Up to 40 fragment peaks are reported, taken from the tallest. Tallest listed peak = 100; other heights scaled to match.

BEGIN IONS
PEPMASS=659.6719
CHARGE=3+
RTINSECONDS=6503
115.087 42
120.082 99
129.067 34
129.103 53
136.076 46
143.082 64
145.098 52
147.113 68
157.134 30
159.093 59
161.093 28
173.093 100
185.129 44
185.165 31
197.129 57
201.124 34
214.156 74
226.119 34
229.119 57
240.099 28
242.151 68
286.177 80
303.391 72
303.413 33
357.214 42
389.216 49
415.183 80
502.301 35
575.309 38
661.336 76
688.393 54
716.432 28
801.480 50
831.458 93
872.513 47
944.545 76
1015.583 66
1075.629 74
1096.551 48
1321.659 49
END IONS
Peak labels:
- a2+, 115.087
- F immonium, 120.082
- y1-H2O+, 129.103
- b2+, 143.082
- y1+, 147.113
- W immonium, 159.093
- a3+, 214.156
- b3+, 242.151
- y11++, 661.336
- y9+, 1096.551
- y11+, 1321.659
Best candidate: AAVLDWPQGTFC(cam)NKIEK [0.85]
PTMs: carbamidomethylation on C12
Calculated monoisotopic mass: 1975.9826 Da
Mass error: +5.7 ppm
Bonds covered: 5 of 16
Source protein: Electron transfer flavoprotein subunit beta (Etfb, Q8MR58)
Protein's organism: Drosophila melanogaster
Precursor neutral mass: 1975.994 Da
Stretches of unproven order: L4-W6, P7-Q8, G9-E16

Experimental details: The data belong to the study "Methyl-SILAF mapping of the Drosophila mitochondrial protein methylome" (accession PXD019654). organism=Drosophila melanogaster. Enzyme used for proteolysis: trypsin. Fragmentation = HCD.